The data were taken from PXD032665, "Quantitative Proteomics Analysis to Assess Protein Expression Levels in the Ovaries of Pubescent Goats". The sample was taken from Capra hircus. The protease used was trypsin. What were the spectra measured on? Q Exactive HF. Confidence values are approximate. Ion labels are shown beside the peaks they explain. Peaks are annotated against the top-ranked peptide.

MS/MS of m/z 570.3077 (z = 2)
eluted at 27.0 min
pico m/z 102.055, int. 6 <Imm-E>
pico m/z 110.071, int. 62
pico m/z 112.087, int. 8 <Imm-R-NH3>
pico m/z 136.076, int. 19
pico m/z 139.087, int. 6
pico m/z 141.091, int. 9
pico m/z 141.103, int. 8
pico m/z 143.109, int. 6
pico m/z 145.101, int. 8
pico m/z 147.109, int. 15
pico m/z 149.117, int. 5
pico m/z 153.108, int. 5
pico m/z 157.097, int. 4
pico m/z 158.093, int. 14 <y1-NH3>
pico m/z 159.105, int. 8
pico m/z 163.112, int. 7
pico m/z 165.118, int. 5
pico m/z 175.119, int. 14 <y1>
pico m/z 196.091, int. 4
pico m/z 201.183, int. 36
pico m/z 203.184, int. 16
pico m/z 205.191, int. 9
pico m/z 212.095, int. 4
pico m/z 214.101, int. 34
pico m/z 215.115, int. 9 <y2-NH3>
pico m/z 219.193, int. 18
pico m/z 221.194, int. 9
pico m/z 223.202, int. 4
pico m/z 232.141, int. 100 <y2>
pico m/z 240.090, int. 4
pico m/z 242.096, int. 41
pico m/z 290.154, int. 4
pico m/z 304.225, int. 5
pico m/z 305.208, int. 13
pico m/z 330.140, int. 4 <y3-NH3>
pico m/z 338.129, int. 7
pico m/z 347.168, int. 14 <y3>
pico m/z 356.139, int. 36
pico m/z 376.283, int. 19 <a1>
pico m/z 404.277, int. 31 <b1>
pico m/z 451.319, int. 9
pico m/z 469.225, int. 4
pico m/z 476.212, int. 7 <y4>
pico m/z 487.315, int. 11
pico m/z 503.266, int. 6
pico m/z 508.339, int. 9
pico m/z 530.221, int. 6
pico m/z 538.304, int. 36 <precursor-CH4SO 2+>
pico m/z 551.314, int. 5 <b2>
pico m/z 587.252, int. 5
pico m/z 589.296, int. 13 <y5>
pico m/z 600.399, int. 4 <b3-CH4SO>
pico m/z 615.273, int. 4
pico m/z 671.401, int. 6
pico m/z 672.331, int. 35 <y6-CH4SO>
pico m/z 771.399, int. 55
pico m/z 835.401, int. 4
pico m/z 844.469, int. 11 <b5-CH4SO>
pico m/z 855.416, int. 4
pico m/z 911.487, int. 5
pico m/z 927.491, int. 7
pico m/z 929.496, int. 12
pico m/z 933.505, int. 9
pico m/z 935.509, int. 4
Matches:
1. (+304.21)-VM(+15.99)LEDGR (90%)
Monoisotopic mass: 1138.5959 Da
Explained intensity: 36%
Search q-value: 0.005
Neutral mass: 1138.601 Da
Order taken from the database: none